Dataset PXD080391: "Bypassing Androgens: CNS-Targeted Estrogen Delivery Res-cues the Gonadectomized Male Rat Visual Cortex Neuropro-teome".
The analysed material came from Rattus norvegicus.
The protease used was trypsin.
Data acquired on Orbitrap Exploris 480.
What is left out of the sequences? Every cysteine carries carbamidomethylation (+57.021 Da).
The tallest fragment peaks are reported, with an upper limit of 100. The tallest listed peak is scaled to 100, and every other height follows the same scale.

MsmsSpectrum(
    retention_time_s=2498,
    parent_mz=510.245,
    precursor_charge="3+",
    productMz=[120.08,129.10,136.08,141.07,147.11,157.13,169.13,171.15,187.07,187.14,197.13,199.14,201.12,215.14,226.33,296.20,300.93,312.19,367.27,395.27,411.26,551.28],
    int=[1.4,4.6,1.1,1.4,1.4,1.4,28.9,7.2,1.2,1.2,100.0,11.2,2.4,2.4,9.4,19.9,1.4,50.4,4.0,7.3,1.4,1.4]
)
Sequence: ADTMTLEEKSEFK
Estimated probability: 60%
Annotation: 147.11 [y1] | 187.07 [b2] | 129.10 [y1-H2O] | 120.08 [imm. F]